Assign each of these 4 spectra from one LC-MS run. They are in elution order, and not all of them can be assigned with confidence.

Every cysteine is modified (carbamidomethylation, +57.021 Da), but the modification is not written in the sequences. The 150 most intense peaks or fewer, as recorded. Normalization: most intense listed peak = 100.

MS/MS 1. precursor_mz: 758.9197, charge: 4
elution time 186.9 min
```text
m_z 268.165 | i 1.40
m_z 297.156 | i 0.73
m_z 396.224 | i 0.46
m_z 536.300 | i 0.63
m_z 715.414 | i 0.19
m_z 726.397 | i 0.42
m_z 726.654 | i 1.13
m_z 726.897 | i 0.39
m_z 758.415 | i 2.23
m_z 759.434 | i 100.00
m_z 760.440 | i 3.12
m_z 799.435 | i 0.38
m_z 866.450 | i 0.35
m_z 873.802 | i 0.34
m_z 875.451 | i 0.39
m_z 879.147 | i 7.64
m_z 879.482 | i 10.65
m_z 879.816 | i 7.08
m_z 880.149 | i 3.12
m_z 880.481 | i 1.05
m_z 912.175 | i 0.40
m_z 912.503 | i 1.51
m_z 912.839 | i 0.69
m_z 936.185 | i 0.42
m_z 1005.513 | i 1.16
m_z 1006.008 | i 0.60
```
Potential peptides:
#1 GAPAVPANFLRPIIQADLDSGKHSSIVTR as its M+2 isotope [60%]
#2 anything else [40%]
Observed mass: 3031.650 Da (M+2 peak)
Explained peaks: 268.17 = int. PAV; 297.16 = b4; 396.22 = b5; 536.30 = y10 2+; 758.42 = prec 4+; 799.44 = y7; 879.15 = y24 3+; 879.48 = y24 3+ isotope; 879.82 = y24 3+ 2nd isotope; 880.15 = y24 3+ 3rd isotope; 912.18 = y25 3+; 912.50 = y25 3+ isotope; 912.84 = y25 3+ 2nd isotope

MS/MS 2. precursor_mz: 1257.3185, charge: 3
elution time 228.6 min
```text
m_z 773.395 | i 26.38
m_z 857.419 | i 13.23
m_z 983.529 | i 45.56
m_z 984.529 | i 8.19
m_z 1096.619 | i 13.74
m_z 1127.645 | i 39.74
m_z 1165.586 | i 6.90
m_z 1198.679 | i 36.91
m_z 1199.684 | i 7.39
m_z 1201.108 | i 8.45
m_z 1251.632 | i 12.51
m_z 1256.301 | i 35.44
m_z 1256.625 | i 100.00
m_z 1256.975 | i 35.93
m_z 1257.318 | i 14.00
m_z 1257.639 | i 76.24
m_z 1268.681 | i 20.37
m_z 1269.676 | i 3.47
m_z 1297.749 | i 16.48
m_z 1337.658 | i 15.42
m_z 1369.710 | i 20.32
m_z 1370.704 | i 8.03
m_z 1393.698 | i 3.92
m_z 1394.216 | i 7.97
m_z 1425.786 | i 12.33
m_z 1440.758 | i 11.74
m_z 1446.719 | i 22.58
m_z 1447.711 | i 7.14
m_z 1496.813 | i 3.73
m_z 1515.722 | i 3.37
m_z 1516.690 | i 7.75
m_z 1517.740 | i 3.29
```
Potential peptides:
#1 EVQAGHLRPEDITPGLLQ[Deamidated]TCLATGDLPLPDLCIR [40%]
#2 EVQ[Deamidated]AGHLRPEDITPGLLQTCLATGDLPLPDLCIR [10%]
#3 EVQAGHLRPEDITPGLLQTCLATGDLPLPDLCIR as its M+1 isotope [10%]
#4 anything else [40%]
Observed mass: 3768.934 Da
Explained peaks (first sequence): 773.40 = y6; 857.42 = y15 2+; 983.53 = y8; 984.53 = y8 isotope; 1096.62 = y9; 1165.59 = b21 2+; 1201.11 = b22 2+; 1251.63 = b23 2+; 1268.68 = y11; 1269.68 = y11 isotope; 1337.66 = b25 2+; 1369.71 = y12; 1370.70 = y12 isotope; 1394.22 = b26 2+; 1440.76 = y13; 1446.72 = b13; 1447.71 = b13 isotope

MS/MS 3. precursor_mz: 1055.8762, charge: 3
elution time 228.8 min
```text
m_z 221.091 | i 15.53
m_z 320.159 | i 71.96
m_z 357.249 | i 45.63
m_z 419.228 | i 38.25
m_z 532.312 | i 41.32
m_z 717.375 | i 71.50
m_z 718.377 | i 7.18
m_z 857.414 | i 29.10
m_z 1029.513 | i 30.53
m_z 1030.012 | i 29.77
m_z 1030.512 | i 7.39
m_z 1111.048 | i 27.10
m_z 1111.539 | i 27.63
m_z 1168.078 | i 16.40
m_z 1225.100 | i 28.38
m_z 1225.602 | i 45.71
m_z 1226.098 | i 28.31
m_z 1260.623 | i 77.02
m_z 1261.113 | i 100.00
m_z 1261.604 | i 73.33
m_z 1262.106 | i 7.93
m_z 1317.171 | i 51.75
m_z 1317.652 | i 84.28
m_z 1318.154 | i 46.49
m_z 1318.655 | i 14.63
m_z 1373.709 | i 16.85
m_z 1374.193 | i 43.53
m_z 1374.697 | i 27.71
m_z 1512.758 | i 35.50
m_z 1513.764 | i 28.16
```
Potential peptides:
#1 GYVVLIADLYGQSVRPSNADEAGVAMMPLK as its M+1 isotope [75%]
#2 GYVVLIADLYGRSVRPSNADEAGAAMMPLK as its M+1 isotope [15%]
Observed mass: 3164.607 Da (M+1 peak)
Explained peaks (first sequence): 221.09 = b2; 320.16 = b3; 357.25 = y3; 419.23 = b4; 532.31 = b5; 1029.51 = y20 2+; 1030.01 = y20 2+ isotope; 1030.51 = y20 2+ 2nd isotope; 1111.05 = y21 2+; 1225.10 = y23 2+; 1225.60 = y23 2+ isotope; 1226.10 = y23 2+ 2nd isotope; 1260.62 = y24 2+; 1317.17 = y25 2+; 1373.71 = y26 2+

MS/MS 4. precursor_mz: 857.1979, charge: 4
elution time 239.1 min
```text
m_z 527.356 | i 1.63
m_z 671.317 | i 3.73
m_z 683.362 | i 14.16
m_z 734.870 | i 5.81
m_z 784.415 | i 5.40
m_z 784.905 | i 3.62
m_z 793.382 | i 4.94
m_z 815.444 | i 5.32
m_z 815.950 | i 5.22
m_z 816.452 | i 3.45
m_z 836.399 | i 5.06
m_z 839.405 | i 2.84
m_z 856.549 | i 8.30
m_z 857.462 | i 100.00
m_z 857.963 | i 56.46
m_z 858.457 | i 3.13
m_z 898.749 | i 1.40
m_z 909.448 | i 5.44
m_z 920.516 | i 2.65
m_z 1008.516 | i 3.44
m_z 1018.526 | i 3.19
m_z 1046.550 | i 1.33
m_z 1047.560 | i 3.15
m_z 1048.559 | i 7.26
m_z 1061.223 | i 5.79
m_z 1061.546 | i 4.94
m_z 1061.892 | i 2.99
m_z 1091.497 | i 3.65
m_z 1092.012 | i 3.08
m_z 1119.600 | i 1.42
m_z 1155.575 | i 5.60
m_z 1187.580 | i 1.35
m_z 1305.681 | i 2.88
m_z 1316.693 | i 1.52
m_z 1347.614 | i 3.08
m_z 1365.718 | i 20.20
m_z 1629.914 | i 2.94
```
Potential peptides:
#1 LMPLHKDLFCESNPIPVKWALVEMGLMQK as its M+1 isotope [55%]
#2 LM[Oxidation]PLHKDLFCEANPIPVKWALVEMGLMQK as its M+1 isotope [5%]
#3 anything else [40%]
Observed mass: 3424.762 Da (M+1 peak)
Explained peaks (first sequence): 793.38 = b13 2+; 815.44 = y14 2+; 815.95 = y14 2+ isotope; 816.45 = y14 2+ 2nd isotope; 836.40 = y7; 920.52 = y16 2+; 1048.56 = y9; 1119.60 = y10; 1305.68 = y11; 1629.91 = y14

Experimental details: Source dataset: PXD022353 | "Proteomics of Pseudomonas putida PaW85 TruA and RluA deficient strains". In terms of species, the sample is from Pseudomonas putida KT2440. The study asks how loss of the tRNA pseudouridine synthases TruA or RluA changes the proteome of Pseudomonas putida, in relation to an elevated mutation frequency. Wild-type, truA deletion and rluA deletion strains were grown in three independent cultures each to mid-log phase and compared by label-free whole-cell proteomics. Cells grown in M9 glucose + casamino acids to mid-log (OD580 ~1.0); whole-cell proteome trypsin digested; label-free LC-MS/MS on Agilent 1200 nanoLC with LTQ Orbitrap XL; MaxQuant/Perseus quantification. Experimental condition: strain: PaW85 (KT2440 isogenic); material: whole cells; genotype: rluA deletion; medium: M9 glucose + casamino acids; time: mid-log phase. Protein digestion was performed with trypsin. Spectra were acquired on LTQ Orbitrap XL.